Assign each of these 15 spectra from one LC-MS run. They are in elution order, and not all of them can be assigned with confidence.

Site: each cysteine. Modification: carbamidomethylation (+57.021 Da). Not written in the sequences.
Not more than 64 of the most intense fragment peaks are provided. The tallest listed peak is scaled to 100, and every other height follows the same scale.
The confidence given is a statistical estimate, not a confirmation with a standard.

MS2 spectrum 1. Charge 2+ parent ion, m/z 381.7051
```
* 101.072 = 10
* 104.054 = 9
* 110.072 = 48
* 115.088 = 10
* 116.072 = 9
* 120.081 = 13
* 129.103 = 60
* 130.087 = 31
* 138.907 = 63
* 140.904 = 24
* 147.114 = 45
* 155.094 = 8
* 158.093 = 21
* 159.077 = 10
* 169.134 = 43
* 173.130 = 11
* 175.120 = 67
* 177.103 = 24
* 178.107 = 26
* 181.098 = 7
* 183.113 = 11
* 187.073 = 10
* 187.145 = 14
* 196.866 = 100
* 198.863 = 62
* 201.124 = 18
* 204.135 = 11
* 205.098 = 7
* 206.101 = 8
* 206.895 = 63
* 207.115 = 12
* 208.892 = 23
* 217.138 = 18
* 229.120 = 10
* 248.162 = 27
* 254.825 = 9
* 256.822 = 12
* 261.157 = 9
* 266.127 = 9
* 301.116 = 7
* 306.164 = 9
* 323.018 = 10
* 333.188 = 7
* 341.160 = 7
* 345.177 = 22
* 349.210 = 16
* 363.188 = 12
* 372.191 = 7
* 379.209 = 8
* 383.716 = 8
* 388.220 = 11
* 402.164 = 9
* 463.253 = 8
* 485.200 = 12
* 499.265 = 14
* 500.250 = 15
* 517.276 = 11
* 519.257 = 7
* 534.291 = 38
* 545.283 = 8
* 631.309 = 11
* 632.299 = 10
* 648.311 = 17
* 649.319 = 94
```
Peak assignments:
147.114: y1
248.162: y2
349.210: y3
463.253: y4
534.291: y5
649.319: y6
229.120: b2
129.103: y1-H2O
130.087: y1-NH3
631.309: y6-H2O
201.124: a2
301.116: int(DAN)
402.164: int(DANT)
Sequence: IDANTTK (very high)
Modifications: none; Formula: C31H55N9O13; Error: +4.9 ppm; Cleavages seen: 6 of 6; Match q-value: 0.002; Measured neutral mass: 761.396 Da

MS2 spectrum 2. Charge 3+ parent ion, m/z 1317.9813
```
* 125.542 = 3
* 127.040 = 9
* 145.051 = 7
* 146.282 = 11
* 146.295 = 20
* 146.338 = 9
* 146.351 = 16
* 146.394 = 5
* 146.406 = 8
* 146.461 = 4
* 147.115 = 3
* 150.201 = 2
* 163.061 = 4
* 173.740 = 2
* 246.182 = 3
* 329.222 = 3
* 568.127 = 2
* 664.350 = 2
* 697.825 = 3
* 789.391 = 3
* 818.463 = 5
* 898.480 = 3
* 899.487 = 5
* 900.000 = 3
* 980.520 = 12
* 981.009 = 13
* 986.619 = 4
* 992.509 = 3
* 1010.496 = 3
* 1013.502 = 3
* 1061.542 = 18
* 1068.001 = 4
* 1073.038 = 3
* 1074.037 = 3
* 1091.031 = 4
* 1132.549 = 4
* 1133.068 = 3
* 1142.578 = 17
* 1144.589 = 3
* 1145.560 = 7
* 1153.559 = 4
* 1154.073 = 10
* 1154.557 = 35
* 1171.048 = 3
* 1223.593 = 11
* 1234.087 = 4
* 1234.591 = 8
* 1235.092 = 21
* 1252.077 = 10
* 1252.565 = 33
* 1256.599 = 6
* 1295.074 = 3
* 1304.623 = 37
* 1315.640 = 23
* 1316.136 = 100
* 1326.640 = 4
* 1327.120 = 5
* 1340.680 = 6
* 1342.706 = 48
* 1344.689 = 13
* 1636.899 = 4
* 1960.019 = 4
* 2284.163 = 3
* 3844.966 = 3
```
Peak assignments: no ion series assigned
Sequence: unassigned
Measured neutral mass: 3950.922 Da

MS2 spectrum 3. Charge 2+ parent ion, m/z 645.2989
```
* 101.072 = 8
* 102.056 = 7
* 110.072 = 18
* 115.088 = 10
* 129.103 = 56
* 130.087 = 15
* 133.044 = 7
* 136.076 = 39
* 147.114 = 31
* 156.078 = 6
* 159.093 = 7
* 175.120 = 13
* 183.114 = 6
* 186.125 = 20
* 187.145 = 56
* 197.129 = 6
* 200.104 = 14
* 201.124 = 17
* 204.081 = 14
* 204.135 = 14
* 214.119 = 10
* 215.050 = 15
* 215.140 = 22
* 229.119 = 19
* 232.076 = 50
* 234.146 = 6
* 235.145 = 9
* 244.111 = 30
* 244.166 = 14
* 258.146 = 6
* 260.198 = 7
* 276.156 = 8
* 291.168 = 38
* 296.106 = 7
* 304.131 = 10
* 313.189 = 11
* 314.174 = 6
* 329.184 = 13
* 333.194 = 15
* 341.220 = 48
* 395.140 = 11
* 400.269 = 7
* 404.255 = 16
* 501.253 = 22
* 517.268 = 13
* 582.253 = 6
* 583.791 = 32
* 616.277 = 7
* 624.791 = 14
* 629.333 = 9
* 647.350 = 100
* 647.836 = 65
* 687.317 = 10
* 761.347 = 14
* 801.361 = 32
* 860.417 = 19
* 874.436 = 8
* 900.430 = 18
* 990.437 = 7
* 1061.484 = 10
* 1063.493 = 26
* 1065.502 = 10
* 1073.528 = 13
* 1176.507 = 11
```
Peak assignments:
147.114: y1
260.198: y2
990.437: y8
1061.484: y9
1176.507: y10
229.119: b2
129.103: y1-H2O
130.087: y1-NH3
501.253: y4-NH3
201.124: a2
102.056: immonium E
Sequence: IDANNDEEELK (high)
Modifications: none; Formula: C52H84N14O24; Error: +3.8 ppm; Cleavages seen: 5 of 10; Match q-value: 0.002; Measured neutral mass: 1288.583 Da
Probably mixed in: TLNVVNDQQEK/2 at m/z 644.33, with b2 215.140, y2 276.156, b3 329.184, y6 761.347, y7 860.417, y9 1073.528

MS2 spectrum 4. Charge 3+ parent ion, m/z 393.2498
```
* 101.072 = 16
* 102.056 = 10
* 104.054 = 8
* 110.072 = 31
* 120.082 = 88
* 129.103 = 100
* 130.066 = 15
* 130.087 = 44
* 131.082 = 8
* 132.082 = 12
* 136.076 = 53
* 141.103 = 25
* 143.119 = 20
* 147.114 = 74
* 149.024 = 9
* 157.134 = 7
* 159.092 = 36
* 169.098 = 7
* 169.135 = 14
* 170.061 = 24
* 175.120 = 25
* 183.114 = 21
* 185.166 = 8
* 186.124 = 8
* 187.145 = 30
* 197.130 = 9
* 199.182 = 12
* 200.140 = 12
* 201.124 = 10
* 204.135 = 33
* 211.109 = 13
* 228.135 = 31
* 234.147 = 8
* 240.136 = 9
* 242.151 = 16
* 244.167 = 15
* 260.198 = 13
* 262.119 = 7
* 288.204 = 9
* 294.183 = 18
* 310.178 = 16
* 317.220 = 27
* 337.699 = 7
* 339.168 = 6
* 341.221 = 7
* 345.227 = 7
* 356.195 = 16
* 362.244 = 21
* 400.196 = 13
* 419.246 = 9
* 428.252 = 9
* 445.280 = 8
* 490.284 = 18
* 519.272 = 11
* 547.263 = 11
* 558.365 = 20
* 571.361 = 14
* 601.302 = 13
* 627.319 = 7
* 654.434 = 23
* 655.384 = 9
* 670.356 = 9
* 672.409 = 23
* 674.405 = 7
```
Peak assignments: no ion series assigned
Sequence: no peptide assigned
Measured neutral mass: 1176.728 Da

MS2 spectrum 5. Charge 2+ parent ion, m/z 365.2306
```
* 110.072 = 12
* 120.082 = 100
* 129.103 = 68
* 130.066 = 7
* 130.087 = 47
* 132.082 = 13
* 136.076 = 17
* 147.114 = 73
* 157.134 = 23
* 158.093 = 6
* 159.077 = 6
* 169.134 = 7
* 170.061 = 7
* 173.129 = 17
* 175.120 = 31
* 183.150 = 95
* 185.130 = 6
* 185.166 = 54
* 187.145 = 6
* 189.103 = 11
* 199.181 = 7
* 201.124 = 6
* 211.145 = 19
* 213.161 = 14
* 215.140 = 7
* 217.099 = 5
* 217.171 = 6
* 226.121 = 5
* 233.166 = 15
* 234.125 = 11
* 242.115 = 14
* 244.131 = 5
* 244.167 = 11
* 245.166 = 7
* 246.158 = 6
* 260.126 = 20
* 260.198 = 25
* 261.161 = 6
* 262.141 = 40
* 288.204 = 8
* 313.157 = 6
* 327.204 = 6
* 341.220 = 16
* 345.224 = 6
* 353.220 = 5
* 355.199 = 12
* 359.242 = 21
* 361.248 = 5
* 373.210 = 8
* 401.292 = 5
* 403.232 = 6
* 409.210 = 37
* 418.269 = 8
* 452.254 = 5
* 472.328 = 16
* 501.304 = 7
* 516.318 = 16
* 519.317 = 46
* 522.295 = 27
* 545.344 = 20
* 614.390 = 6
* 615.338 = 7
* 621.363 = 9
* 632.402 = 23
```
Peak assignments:
147.114: y1
260.198: y2
215.140: b2
373.210: b4
129.103: y1-H2O
130.087: y1-NH3
355.199: b4-H2O
452.254: b5-H2O
187.145: a2
Sequence: TIASPIK (low)
Measured neutral mass: 728.447 Da

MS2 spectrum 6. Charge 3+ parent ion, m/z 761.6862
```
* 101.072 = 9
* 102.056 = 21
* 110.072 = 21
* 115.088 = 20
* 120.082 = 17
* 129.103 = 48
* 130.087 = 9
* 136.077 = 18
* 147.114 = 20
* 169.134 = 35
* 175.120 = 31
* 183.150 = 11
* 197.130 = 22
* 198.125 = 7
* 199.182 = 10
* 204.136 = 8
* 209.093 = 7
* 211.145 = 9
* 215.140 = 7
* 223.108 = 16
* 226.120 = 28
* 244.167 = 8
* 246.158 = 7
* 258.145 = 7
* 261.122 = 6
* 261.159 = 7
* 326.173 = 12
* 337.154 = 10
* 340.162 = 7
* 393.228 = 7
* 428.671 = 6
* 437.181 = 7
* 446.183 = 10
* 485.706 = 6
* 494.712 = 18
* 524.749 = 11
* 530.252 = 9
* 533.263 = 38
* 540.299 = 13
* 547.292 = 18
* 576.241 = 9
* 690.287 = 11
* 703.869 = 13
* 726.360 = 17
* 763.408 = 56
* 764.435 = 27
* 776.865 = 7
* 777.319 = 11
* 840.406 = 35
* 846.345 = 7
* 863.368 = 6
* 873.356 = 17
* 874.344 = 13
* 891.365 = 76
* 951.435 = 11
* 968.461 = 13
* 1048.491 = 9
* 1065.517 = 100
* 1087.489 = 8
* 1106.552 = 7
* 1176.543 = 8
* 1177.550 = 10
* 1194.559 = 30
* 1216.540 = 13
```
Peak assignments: no ion series assigned
Sequence: no confident match
Measured neutral mass: 2282.037 Da

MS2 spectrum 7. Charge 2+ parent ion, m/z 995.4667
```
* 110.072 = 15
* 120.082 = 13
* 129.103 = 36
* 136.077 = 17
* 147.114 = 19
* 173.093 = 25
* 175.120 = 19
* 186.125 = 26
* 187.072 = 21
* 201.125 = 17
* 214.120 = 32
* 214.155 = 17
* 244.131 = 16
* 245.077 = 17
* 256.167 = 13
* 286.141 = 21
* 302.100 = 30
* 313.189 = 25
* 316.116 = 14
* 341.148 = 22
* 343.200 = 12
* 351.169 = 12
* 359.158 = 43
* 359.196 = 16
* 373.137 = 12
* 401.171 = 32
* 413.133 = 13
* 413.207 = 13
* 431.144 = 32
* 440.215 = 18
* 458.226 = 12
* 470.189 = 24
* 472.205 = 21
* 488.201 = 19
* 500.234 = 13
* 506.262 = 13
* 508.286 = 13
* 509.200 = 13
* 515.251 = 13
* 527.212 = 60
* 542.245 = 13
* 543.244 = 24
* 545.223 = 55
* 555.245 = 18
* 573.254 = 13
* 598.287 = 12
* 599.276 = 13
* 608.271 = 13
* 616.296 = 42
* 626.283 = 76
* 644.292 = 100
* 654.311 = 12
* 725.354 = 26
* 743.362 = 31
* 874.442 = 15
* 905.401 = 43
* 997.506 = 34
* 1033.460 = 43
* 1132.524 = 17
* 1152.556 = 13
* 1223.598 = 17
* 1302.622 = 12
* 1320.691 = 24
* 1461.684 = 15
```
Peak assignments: no ion series assigned
Sequence: unidentified
Measured neutral mass: 1988.919 Da

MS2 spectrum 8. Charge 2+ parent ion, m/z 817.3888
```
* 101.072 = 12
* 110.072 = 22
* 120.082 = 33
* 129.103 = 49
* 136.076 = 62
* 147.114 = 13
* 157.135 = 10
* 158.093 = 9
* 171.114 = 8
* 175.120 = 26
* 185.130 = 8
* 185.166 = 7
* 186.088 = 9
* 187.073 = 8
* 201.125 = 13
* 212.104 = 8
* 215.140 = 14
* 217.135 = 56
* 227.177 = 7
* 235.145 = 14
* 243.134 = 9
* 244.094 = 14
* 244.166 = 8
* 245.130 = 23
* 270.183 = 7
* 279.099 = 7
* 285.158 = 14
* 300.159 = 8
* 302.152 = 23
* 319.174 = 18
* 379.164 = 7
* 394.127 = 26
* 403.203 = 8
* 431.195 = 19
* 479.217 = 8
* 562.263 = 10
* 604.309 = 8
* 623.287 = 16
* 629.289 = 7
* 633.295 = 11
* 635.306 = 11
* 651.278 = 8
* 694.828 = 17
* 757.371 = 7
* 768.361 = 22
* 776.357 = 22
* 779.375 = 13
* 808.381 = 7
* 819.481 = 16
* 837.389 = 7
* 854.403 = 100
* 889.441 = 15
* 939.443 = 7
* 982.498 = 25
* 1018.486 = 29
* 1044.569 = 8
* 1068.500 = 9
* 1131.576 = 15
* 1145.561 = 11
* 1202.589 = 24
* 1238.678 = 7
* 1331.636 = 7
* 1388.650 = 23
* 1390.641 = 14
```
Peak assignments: no ion series assigned
Sequence: no confident match
Measured neutral mass: 1632.763 Da

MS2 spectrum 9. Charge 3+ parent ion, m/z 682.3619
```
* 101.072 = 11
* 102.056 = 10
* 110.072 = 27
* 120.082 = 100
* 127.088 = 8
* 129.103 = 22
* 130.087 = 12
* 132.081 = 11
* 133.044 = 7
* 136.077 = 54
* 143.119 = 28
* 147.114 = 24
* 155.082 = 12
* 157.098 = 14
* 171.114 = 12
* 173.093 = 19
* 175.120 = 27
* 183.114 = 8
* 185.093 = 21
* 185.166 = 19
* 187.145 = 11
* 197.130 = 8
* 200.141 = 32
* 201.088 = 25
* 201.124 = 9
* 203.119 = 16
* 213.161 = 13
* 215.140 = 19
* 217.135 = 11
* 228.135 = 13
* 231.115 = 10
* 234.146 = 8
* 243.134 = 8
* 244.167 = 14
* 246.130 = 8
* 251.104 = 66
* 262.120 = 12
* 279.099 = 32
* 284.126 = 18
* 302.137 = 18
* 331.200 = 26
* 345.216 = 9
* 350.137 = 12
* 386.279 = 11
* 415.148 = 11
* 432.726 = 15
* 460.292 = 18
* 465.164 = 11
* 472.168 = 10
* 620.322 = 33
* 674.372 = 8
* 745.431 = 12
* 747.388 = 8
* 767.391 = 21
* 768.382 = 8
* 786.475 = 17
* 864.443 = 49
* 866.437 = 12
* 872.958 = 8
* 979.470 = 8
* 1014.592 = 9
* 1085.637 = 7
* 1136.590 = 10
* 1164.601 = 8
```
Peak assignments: no ion series assigned
Sequence: unidentified
Measured neutral mass: 2044.064 Da

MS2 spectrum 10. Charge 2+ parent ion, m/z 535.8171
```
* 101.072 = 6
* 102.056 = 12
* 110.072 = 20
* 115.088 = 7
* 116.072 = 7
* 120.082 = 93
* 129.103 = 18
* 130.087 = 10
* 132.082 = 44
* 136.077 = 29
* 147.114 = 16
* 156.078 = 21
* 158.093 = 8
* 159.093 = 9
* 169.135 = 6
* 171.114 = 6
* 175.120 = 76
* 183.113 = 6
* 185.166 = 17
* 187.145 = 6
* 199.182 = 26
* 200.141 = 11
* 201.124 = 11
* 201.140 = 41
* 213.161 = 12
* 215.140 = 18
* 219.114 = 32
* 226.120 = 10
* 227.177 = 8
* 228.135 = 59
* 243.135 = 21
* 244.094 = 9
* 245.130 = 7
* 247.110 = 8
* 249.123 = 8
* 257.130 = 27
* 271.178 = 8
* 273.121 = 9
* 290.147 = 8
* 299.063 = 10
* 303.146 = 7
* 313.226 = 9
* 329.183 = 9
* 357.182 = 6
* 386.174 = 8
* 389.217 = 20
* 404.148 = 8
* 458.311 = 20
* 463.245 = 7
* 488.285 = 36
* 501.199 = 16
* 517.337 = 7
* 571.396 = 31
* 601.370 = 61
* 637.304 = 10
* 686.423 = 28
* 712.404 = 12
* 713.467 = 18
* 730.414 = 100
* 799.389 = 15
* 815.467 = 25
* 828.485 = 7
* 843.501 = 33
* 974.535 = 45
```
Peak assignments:
175.120: y1
290.147: y2
389.217: y3
488.285: y4
601.370: y5
730.414: y6
843.501: y7
228.135: b3
158.093: y1-NH3
273.121: y2-NH3
712.404: y6-H2O
200.141: a3
102.056: immonium E
Sequence: GGLIELVVDR (very high)
Modifications: none; Formula: C47H83N13O15; Error: +6.1 ppm; Cleavages seen: 7 of 9; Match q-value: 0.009; Measured neutral mass: 1069.620 Da

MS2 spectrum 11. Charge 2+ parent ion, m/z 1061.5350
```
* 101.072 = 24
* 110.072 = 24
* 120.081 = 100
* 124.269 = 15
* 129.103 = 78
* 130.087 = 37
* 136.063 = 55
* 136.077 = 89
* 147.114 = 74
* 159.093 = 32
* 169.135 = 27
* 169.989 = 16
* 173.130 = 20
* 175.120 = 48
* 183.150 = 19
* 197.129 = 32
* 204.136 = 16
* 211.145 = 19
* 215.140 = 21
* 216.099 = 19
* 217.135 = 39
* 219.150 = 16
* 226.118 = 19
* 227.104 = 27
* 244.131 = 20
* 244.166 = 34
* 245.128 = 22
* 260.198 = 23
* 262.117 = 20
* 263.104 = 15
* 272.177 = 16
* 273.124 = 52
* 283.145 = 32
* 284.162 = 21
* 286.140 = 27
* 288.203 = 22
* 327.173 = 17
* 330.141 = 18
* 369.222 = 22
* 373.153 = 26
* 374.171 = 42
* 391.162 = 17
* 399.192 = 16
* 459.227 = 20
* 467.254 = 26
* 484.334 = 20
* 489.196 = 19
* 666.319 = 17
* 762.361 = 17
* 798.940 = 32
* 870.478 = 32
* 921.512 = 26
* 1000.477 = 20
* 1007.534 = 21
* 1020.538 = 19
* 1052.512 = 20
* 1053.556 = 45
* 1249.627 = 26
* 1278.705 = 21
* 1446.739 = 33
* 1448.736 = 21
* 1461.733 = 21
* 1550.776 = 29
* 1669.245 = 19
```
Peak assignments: no ion series assigned
Sequence: none found
Measured neutral mass: 2121.055 Da

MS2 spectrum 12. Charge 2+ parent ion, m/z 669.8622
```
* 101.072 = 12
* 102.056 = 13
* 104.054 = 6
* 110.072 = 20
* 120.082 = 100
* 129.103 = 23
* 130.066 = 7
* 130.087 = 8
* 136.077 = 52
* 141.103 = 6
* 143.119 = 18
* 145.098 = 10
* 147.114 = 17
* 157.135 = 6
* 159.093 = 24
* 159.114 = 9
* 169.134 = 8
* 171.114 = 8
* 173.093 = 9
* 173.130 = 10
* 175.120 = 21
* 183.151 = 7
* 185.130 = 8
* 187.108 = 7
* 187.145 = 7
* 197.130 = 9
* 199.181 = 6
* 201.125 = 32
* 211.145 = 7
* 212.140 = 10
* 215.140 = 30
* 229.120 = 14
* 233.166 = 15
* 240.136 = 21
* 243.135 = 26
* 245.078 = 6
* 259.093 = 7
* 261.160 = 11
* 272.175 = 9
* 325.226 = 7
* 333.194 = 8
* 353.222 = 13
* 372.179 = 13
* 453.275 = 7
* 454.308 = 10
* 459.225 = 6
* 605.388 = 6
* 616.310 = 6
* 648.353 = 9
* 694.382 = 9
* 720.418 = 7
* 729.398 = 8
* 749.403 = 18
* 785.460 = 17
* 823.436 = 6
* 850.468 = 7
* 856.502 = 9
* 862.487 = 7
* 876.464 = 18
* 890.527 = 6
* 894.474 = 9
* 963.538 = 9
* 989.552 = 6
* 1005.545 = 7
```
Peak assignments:
175.120: y1
648.353: y5
749.403: y6
862.487: y7
963.538: y8
229.120: b2
459.225: b4-H2O
201.125: a2
120.082: immonium F
Sequence: DIFTITLVTCR (high)
Modifications: only the fixed ones; Formula: C59H99N15O18S; Error: +6.4 ppm; Cleavages seen: 6 of 10; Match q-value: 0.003; Measured neutral mass: 1337.710 Da

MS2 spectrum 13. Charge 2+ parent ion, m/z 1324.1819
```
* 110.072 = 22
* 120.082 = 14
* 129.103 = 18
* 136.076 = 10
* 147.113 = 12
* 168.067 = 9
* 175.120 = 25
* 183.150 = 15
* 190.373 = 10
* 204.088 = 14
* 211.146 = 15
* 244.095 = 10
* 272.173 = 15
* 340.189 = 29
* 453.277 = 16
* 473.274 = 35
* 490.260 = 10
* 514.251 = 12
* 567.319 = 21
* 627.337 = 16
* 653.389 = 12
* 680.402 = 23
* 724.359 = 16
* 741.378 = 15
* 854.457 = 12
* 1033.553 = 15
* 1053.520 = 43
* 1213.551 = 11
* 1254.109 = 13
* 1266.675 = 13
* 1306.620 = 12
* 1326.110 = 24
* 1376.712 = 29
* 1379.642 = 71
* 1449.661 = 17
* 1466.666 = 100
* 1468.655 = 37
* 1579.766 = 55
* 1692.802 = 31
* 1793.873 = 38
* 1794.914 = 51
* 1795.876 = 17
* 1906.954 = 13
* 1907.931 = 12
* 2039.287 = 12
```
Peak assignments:
175.120: y1
272.173: y2
1053.520: y10
1379.642: y13
1466.666: y14
1579.766: y15
1692.802: y16
1793.873: y17
1906.954: y18
514.251: b5
627.337: b6
741.378: b7
854.457: b8
1449.661: y14-NH3
724.359: b7-NH3
183.150: int(PI-CO)
211.146: int(PI)
340.189: int(PIE)
680.402: int(PIELNI)
120.082: immonium F
136.076: immonium Y
Sequence: SSPIELNITLISPNDSGYFNAAAPR (high)
Modifications: none; Formula: C117H183N31O39; Error: +7.7 ppm; Cleavages seen: 11 of 24; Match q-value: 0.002; Measured neutral mass: 2646.349 Da

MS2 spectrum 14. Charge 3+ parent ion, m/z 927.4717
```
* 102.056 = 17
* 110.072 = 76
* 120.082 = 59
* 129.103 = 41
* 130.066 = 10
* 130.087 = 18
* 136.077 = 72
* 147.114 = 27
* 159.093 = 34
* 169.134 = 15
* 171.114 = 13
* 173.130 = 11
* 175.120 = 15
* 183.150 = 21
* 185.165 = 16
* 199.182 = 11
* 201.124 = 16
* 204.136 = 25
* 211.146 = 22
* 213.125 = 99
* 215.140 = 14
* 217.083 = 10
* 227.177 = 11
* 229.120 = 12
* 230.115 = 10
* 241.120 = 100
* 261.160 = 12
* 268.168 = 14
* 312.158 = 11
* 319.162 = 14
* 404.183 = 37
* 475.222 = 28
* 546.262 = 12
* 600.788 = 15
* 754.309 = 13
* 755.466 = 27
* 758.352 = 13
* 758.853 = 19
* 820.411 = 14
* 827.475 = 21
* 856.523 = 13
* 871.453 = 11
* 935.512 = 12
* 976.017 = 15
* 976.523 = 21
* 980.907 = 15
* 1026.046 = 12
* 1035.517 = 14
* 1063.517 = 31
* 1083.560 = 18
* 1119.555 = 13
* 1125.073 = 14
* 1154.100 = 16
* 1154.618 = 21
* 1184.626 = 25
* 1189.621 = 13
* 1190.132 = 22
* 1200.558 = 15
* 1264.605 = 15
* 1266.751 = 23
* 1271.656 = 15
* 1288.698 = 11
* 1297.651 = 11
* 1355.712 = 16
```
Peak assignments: no ion series assigned
Sequence: no peptide assigned
Measured neutral mass: 2779.393 Da

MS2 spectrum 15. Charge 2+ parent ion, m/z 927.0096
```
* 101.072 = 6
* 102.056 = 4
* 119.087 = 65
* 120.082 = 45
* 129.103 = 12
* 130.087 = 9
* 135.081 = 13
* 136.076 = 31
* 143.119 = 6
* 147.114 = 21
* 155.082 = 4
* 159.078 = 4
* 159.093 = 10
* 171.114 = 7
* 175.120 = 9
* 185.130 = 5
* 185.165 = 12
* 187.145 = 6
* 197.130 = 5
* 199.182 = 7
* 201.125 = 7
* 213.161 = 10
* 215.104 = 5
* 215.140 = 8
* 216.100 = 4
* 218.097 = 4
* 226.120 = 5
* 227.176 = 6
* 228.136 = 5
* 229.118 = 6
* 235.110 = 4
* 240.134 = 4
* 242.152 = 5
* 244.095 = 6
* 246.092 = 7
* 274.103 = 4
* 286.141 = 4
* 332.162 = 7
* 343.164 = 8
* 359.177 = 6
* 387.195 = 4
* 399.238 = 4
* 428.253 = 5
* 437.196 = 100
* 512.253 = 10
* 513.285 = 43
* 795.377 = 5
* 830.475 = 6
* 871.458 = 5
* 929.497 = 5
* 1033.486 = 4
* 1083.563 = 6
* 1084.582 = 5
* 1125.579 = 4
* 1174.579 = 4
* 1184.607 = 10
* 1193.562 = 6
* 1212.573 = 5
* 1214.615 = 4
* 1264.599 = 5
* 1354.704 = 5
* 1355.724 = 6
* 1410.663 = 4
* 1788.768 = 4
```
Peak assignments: no ion series assigned
Sequence: unassigned
Measured neutral mass: 1852.005 Da

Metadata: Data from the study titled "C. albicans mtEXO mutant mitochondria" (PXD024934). In terms of species, the sample is from Candida albicans. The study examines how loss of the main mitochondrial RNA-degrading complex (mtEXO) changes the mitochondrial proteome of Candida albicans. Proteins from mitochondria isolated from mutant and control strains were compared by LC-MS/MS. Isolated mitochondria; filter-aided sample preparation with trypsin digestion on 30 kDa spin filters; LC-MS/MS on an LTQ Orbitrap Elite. Recorded for this sample: material: isolated mitochondria; extract: FASP trypsin digest. Proteins were subjected to digestion with trypsin. The mass spectrometer used was LTQ Orbitrap Elite, with HCD as the fragmentation method.